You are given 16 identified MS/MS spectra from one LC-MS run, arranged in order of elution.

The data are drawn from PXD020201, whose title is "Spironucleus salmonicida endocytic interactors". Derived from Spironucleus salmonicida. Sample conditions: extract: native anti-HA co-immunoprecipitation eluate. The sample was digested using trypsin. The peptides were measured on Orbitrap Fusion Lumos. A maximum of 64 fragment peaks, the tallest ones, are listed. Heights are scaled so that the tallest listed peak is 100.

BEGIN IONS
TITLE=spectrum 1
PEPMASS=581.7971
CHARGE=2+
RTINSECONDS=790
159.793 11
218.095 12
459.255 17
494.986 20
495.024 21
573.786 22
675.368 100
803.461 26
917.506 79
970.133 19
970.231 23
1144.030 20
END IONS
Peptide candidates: {"NMNKTEAQVK": "probable, 90%"}
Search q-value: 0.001 | Observed mass: 1161.580 Da
Fragment ions:
675.368,y6
803.461,y7
917.506,y8
459.255,y8^2+
218.095,a2

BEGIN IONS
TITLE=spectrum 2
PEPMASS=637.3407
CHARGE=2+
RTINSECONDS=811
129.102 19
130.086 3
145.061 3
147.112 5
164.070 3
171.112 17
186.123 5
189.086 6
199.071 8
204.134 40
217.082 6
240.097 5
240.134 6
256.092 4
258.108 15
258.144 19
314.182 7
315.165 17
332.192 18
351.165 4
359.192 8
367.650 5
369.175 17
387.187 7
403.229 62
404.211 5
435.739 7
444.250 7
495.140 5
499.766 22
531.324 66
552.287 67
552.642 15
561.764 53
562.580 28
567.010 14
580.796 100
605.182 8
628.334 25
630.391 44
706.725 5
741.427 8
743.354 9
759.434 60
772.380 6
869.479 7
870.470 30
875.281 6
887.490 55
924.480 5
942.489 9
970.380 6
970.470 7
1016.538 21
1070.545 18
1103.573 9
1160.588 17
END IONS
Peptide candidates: {"LGSEQEVKAQGK": "confident, 99%"}
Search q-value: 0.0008 | Observed mass: 1272.667 Da
Fragment ions:
147.112,y1
204.134,y2
332.192,y3
403.229,y4
531.324,y5
630.391,y6
759.434,y7
887.490,y8
444.250,y8^2+
1016.538,y9
1103.573,y10
552.287,y10^2+
1160.588,y11
580.796,y11^2+
171.112,b2
258.144,b3
387.187,b4
743.354,b7
942.489,b9
1070.545,b10
129.102,y1-H2O
130.086,y1-NH3
186.123,y2-H2O
314.182,y3-H2O
315.165,y3-NH3
741.427,y7-H2O
869.479,y8-H2O
870.470,y8-NH3
435.739,y8-NH3^2+
499.766,y9-H2O^2+
240.134,b3-H2O
369.175,b4-H2O
924.480,b9-H2O
359.192,a4
628.334,prec-H2O^2+
145.061,internal GS
189.086,internal SE-CO
199.071,internal SE-H2O
217.082,internal SE
240.097,internal EQ-H2O
258.108,internal EQ

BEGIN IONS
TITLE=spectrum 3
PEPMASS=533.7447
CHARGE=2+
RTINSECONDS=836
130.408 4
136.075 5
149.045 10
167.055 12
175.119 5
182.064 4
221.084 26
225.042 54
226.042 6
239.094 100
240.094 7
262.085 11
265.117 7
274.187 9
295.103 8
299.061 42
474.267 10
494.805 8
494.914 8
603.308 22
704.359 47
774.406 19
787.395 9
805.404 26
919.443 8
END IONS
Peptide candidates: {"M[Oxidation]NTTEAEVR": "confident, 99%"}
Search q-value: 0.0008 | Observed mass: 1065.475 Da
Fragment ions:
175.119,y1
274.187,y2
474.267,y4
603.308,y5
704.359,y6
805.404,y7
919.443,y8
262.085,b2
787.395,y7-H2O

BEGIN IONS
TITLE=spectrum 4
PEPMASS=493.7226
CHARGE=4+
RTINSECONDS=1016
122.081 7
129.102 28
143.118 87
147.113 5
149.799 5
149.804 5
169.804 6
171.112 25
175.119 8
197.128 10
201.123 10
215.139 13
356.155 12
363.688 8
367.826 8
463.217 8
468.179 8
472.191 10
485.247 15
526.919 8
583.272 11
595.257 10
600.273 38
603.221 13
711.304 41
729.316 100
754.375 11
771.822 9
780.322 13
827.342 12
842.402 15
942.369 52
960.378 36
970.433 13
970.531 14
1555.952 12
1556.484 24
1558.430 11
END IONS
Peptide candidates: {"AVEIDKDEDDIEDNHSK": "probable, 90%"}
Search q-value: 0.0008 | Observed mass: 1970.861 Da
Fragment ions:
147.113,y1
485.247,y4
600.273,y5
729.316,y6
842.402,y7
780.322,y13^2+
171.112,b2
129.102,y1-H2O
711.304,y6-H2O
356.155,y6-H2O^2+
143.118,a2

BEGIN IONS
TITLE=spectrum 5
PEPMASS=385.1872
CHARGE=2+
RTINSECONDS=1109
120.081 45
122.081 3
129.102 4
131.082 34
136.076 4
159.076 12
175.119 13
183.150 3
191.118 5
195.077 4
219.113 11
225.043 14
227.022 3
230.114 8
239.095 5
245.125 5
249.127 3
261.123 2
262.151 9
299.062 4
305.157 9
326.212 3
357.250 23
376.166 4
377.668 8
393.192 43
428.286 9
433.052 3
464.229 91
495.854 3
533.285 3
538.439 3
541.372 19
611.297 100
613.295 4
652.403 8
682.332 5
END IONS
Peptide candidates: {"SAFAMSR": "confident, 99%"}
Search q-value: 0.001 | Observed mass: 768.360 Da
Fragment ions:
175.119,y1
262.151,y2
393.192,y3
464.229,y4
611.297,y5
682.332,y6
159.076,b2
245.125,y2-NH3
376.166,y3-NH3
131.082,a2
191.118,internal AF-CO
219.113,internal AF
120.081,imm. F

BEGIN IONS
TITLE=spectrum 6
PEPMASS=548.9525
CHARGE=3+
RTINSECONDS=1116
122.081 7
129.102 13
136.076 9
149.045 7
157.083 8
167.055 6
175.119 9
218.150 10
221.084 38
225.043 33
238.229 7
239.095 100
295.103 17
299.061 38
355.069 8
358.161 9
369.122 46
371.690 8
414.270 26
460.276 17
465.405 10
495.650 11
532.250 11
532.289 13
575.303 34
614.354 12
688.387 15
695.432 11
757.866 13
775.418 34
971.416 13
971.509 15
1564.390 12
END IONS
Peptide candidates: {"LKNEEQQSIDLEAK": "probable, 90%"}
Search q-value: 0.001 | Observed mass: 1643.836 Da
Fragment ions:
218.150,y2
460.276,y4
575.303,y5
688.387,y6
775.418,y7
371.690,b6^2+
129.102,y1-H2O
757.866,y13-NH3^2+
358.161,internal DLE

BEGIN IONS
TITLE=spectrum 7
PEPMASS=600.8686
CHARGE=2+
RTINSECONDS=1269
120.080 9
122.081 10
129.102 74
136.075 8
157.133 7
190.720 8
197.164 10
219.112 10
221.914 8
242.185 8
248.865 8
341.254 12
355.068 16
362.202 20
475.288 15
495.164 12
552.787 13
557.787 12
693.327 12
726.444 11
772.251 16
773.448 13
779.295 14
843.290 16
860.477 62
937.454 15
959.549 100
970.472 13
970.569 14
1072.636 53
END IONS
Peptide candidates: {"KLVSANLITNK": "confident, 99%"}
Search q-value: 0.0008 | Observed mass: 1199.723 Da
Fragment ions:
362.202,y3
475.288,y4
773.448,y7
860.477,y8
959.549,y9
1072.636,y10
242.185,b2
341.254,b3
726.444,b7
129.102,y1-H2O

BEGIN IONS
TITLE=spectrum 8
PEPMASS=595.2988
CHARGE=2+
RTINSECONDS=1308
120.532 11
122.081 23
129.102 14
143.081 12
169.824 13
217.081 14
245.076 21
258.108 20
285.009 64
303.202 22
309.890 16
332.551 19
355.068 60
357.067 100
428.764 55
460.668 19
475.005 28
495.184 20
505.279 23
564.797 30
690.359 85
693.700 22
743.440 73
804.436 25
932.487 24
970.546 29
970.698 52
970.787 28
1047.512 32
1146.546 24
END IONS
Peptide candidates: {"AADELNAAMVGK": "probable, 90%"}
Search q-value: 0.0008 | Observed mass: 1188.583 Da
Fragment ions:
303.202,y3
505.279,y5
690.359,y7
932.487,y9
1047.512,y10
143.081,b2
258.108,b3
129.102,y1-H2O

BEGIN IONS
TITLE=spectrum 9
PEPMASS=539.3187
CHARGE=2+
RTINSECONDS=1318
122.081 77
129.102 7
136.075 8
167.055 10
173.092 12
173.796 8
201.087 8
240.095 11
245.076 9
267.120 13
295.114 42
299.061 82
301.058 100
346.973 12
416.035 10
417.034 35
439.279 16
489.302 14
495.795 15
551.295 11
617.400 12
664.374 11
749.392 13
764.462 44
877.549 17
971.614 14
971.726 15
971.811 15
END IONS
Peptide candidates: {"AEIFKIQTK": "confident, 99%"}
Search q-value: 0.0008 | Observed mass: 1076.623 Da
Fragment ions:
489.302,y4
617.400,y5
764.462,y6
877.549,y7
439.279,y7^2+
201.087,b2
129.102,y1-H2O
173.092,a2

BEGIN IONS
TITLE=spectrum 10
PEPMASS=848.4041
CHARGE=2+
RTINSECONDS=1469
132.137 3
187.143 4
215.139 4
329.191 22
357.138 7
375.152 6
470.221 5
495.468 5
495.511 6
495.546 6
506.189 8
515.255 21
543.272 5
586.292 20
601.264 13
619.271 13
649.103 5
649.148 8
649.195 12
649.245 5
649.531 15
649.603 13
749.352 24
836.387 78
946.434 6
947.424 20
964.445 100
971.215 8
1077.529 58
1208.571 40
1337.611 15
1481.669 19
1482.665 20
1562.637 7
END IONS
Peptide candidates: {"ITGSEMIQSYAGEGPR": "confident, 99%"}
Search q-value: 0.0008 | Observed mass: 1694.794 Da
Fragment ions:
329.191,y3
515.255,y5
586.292,y6
749.352,y7
836.387,y8
964.445,y9
1077.529,y10
1208.571,y11
1337.611,y12
1481.669,y14
215.139,b2
619.271,b6
946.434,y9-H2O
947.424,y9-NH3
470.221,b5-H2O
601.264,b6-H2O
187.143,a2
375.152,internal TGSE
1482.665,y14 iso1

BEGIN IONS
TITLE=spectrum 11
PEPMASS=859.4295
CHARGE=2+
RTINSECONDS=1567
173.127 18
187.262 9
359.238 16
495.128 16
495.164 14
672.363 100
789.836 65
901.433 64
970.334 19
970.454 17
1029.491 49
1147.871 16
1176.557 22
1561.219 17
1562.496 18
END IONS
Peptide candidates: {"SIVNQFQNDPTDALR": "probable, 90%"}
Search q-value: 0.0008 | Observed mass: 1716.844 Da
Fragment ions:
359.238,y3
672.363,y6
901.433,y8
1029.491,y9
1176.557,y10
173.127,a2

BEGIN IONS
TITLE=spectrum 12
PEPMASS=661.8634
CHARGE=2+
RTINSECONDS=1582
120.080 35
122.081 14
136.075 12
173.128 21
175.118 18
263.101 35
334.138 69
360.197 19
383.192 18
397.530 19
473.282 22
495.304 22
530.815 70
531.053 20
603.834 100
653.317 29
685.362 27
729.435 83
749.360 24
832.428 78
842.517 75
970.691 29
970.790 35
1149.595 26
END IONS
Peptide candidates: {"FDAFLQKLNAR": "confident, 99%"}
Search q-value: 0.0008 | Observed mass: 1321.712 Da
Fragment ions:
175.118,y1
360.197,y3
473.282,y4
729.435,y6
842.517,y7
530.815,y9^2+
263.101,b2
334.138,b3
832.428,b7-H2O
120.080,imm. F

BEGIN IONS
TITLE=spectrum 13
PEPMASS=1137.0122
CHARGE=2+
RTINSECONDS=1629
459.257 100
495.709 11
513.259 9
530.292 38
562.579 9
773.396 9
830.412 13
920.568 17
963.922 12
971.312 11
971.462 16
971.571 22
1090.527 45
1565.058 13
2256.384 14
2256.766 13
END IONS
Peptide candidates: {"LAGFTTSDM[Oxidation]QDPYGGWAPNTK": "probable, 90%"}
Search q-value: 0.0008 | Observed mass: 2272.010 Da
Fragment ions:
459.257,y4
530.292,y5
773.396,y7
830.412,y8
1090.527,y10
513.259,y5-NH3

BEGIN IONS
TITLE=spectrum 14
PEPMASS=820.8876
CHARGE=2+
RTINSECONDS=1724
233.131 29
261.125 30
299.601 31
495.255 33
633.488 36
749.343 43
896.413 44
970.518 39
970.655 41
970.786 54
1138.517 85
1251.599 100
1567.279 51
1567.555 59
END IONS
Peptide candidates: {"M[Oxidation]LEINQFAEGMDVK": "probable, 90%"}
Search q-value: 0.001 | Observed mass: 1639.761 Da
Fragment ions:
749.343,y7
896.413,y8
1138.517,y10
1251.599,y11
261.125,b2
233.131,a2

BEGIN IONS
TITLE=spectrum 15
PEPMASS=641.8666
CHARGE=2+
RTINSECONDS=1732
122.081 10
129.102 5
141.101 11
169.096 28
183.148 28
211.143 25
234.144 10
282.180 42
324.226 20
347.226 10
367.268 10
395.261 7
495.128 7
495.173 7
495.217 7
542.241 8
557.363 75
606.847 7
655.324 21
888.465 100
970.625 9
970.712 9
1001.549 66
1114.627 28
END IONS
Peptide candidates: {"APLITDDPLLSK": "confident, 99%"}
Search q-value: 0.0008 | Observed mass: 1281.719 Da
Fragment ions:
234.144,y2
347.226,y3
557.363,y5
888.465,y8
1001.549,y9
1114.627,y10
169.096,b2
282.180,b3
395.261,b4
129.102,y1-H2O
141.101,a2
367.268,a4
183.148,internal PL-CO
211.143,internal PL
324.226,internal PLI
655.324,internal PLITDD

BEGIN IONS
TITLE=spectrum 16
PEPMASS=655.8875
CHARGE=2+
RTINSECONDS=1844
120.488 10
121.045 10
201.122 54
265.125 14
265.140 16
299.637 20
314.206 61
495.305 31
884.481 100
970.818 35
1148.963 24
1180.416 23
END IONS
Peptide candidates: {"SLLLPLGVNQEK": "probable, 90%"}
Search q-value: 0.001 | Observed mass: 1309.760 Da
Fragment ions:
884.481,y8
201.122,b2
314.206,b3